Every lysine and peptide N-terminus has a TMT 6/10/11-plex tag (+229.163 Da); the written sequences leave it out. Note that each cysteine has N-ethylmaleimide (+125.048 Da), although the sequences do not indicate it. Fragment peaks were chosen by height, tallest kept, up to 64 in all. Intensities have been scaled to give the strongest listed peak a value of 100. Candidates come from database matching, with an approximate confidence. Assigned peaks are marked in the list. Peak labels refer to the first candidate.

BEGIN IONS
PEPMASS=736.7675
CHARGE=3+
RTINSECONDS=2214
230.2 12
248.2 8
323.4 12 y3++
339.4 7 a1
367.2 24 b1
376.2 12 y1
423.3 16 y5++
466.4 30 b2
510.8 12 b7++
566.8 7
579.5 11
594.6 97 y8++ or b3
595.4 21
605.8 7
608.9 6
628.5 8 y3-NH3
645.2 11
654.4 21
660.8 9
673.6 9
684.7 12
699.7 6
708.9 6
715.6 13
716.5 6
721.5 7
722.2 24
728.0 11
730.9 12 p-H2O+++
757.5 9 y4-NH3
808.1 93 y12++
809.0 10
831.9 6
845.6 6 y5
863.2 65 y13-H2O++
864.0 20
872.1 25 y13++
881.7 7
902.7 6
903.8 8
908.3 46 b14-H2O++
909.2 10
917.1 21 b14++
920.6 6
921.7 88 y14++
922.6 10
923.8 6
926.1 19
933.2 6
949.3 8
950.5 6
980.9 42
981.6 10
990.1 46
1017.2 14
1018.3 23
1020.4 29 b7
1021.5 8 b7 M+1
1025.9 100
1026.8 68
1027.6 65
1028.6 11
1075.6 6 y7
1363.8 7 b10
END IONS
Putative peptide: HVQPTLDLTEAELRK
Estimated confidence: 0.99
Modified residues: only the fixed ones | Molecular formula: C92[13C]8H168N24[15N]2O29 | Theoretical neutral mass: 2207.2680 Da | Share of listed intensity explained: 47% | Backbone bonds with an ion: 8 of 14 | Neutral mass: 2207.281 Da | Order taken from the database: P4-D7, T9-E10, A11-E12, L13-R14

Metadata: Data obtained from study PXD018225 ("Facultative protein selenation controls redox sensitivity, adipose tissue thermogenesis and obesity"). Sample organism: Mus musculus. Digestion of the proteins employed trypsin. Note that the data were acquired on LTQ Orbitrap Velos with CID fragmentation. Fragment masses are of low resolution, good to about 0.5 m/z.